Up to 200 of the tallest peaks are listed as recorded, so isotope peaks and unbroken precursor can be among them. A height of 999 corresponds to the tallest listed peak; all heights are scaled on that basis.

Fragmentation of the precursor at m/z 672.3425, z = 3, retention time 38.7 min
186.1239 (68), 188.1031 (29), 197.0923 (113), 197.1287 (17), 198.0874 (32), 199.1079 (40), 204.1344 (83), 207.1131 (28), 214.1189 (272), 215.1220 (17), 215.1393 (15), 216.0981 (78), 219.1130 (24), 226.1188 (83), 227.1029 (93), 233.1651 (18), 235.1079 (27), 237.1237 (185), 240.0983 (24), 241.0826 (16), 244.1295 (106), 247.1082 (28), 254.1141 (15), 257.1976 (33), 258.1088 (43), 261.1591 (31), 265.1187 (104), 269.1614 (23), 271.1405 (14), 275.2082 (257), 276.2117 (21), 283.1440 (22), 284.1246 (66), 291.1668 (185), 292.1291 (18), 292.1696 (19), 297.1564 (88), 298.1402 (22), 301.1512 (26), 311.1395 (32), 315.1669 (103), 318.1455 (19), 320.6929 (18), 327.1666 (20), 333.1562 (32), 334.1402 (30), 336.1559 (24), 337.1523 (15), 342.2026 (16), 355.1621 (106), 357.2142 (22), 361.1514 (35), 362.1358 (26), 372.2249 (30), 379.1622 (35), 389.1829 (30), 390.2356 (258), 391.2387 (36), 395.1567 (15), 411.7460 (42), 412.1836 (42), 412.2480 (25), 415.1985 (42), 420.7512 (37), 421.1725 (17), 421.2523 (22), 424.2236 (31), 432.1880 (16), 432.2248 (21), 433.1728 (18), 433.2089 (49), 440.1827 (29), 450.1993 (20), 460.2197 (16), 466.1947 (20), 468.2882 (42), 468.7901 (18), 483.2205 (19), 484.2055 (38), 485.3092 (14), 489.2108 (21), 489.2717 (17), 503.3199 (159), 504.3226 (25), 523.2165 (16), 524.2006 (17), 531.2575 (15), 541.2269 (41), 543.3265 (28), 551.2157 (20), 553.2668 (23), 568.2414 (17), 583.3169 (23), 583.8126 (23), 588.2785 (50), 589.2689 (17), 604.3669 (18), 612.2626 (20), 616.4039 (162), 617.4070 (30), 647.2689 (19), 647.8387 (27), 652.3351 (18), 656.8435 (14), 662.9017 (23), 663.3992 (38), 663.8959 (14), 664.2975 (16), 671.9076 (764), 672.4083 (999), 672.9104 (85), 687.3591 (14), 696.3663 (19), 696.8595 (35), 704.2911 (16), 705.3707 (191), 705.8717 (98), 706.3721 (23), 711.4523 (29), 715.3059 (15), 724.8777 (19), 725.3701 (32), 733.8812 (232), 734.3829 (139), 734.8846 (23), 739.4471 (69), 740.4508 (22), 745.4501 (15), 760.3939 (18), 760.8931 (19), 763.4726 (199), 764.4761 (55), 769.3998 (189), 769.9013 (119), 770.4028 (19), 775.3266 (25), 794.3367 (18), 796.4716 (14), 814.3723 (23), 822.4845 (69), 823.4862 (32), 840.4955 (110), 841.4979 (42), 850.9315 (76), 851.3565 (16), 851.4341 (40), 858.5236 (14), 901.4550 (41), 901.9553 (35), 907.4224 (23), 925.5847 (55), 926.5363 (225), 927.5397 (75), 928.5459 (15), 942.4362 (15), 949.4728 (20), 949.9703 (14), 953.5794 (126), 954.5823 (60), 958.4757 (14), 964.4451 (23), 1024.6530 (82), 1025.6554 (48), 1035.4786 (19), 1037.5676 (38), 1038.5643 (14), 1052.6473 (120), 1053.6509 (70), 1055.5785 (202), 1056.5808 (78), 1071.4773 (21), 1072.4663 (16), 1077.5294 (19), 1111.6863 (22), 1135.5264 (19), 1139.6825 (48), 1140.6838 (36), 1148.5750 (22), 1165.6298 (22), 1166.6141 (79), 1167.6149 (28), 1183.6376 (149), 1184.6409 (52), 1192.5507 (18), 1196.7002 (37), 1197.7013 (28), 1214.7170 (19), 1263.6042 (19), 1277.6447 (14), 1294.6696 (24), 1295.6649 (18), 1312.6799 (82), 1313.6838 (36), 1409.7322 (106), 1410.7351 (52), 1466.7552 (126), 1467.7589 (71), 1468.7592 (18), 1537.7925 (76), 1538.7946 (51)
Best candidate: VNTYAGPEQEYFLIDKK, 99%
Modifications: none
Mass error: +0.5 ppm
Matched intensity: 61%
Bonds covered: 15 of 16
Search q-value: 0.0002
Source protein: Glutamine synthetase (glnA, Q8KCK4)
Protein positions: 195-211
Organism: Chlorobaculum tepidum
Peak identities: 186.12 is a2; 188.10 is internal NT-CO; 197.09 is b2-NH3; 198.09 is internal NT-H2O; 199.11 is internal PE-CO; 207.11 is internal YA-CO; 214.12 is b2; 215.12 is b2 isotope; 216.10 is internal NT; 226.12 is internal AGP; 227.10 is internal PE; 233.17 is internal FL-CO; 235.11 is internal YA; 237.12 is internal TY-CO; 240.10 is internal EQ-H2O; 244.13 is internal DK; 247.11 is internal TY-H2O; 257.20 is y2-H2O; 258.11 is internal EQ; 261.16 is internal FL; 265.12 is internal TY; 275.21 is y2; 276.21 is y2 isotope; 283.14 is internal YF-CO; 284.12 is internal GPE; 292.13 is internal YAG; 297.16 is b3-H2O; 298.14 is b3-NH3; 311.14 is internal YF; 315.17 is b3; 318.15 is internal TYA-H2O; 336.16 is internal TYA; 337.15 is internal PEQ-H2O; 342.20 is internal LID; 355.16 is internal PEQ; 357.21 is internal IDK; 361.15 is internal NTY-H2O; 372.22 is y3-H2O; 379.16 is internal NTY; 389.18 is internal YAGP; 390.24 is y3; 391.24 is y3 isotope; 412.18 is internal GPEQ; 421.17 is internal QEY; 424.22 is internal YFL; 440.18 is internal EYF; 450.20 is internal NTYA; 460.22 is b4-H2O; 484.21 is internal PEQE; 485.31 is y4-H2O; 489.27 is internal FLID; 503.32 is y4; 504.32 is y4 isotope; 531.26 is b5-H2O; 553.27 is internal EYFL; 568.24 is internal QEYF; 583.32 is y9-H2O^2+; 583.81 is y9-NH3^2+; 588.28 is b6-H2O; 589.27 is b6-NH3; 616.40 is y5; 617.41 is y5 isotope; 647.27 is internal PEQEY; 647.84 is y10-H2O^2+; 656.84 is y10^2+; 696.37 is y11-H2O^2+; 696.86 is y11-NH3^2+; 705.37 is y11^2+; 705.87 is y11^2+ isotope; 706.37 is y11^2+ 2nd isotope; 724.88 is y12-H2O^2+; 725.37 is y12-NH3^2+; 733.88 is y12^2+; 734.38 is y12^2+ isotope; 734.88 is y12^2+ 2nd isotope; 760.39 is y13-H2O^2+; 760.89 is y13-NH3^2+; 763.47 is y6; 764.48 is y6 isotope; 769.40 is y13^2+; 769.90 is y13^2+ isotope; 770.40 is y13^2+ 2nd isotope; 794.34 is internal PEQEYF; 814.37 is b8-H2O; 850.93 is y14^2+; 851.43 is y14^2+ isotope; 901.46 is y15^2+; 901.96 is y15^2+ isotope; 926.54 is y7; 927.54 is y7 isotope; 928.55 is y7 2nd isotope; 942.44 is b9-H2O; 949.47 is y16-H2O^2+; 949.97 is y16-H2O^2+ isotope; 958.48 is y16^2+; 1037.57 is y8-H2O; 1038.56 is y8-H2O isotope; 1055.58 is y8; 1056.58 is y8 isotope; 1071.48 is b10-H2O; 1072.47 is b10-NH3; 1165.63 is y9-H2O; 1166.61 is y9-NH3; 1167.61 is y9-NH3 isotope; 1183.64 is y9; 1184.64 is y9 isotope; 1294.67 is y10-H2O; 1295.66 is y10-H2O isotope; 1312.68 is y10; 1313.68 is y10 isotope; 1409.73 is y11; 1410.74 is y11 isotope; 1466.76 is y12; 1467.76 is y12 isotope; 1468.76 is y12 2nd isotope; 1537.79 is y13; 1538.79 is y13 isotope

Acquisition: The sample derives from Chlorobaculum tepidum TLS. Recorded for this sample: material: extracellular sulfur globules; time: 40 hours post incubation. Digest: trypsin. Fragment ions were generated by HCD.